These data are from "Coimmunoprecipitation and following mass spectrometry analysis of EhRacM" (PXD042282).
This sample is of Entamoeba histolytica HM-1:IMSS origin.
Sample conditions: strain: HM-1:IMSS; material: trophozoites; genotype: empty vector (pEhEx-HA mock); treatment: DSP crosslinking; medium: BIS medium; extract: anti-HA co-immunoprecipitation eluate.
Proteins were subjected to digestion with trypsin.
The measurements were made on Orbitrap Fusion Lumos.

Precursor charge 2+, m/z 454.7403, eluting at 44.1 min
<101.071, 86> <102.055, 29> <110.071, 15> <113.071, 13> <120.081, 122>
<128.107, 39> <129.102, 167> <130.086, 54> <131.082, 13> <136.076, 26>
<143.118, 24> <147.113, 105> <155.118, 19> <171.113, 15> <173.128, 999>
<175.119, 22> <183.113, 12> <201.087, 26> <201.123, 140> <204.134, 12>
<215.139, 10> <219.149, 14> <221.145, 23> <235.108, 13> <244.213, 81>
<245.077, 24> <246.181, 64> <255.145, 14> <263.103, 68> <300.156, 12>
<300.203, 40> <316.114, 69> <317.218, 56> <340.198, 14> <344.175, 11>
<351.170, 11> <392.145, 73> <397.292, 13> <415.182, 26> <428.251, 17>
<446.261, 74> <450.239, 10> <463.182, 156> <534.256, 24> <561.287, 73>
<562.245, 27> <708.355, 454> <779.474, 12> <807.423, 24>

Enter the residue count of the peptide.
8 residues long.

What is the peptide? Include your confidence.
TVFDEAVK (prob. 0.99)

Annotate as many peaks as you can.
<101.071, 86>[none] <102.055, 29>[imm E] <110.071, 15>[none] <113.071, 13>[none] <120.081, 122>[imm F]
<128.107, 39>[none] <129.102, 167>[y1-H2O] <130.086, 54>[y1-NH3] <131.082, 13>[none] <136.076, 26>[none]
<143.118, 24>[int(AV-CO)] <147.113, 105>[y1] <155.118, 19>[none] <171.113, 15>[int(AV)] <173.128, 999>[a2]
<175.119, 22>[none] <183.113, 12>[b2-H2O] <201.087, 26>[int(EA)] <201.123, 140>[b2] <204.134, 12>[none]
<215.139, 10>[none] <219.149, 14>[none] <221.145, 23>[none] <235.108, 13>[int(FD-CO)] <244.213, 81>[none]
<245.077, 24>[int(DE)] <246.181, 64>[y2] <255.145, 14>[none] <263.103, 68>[int(FD)] <300.156, 12>[int(EAV)]
<300.203, 40>[none] <316.114, 69>[int(DEA)] <317.218, 56>[y3] <340.198, 14>[none] <344.175, 11>[none]
<351.170, 11>[none] <392.145, 73>[int(FDE)] <397.292, 13>[none] <415.182, 26>[int(DEAV)] <428.251, 17>[y4-H2O]
<446.261, 74>[y4] <450.239, 10>[none] <463.182, 156>[int(FDEA)] <534.256, 24>[none] <561.287, 73>[y5]
<562.245, 27>[none] <708.355, 454>[y6] <779.474, 12>[none] <807.423, 24>[y7]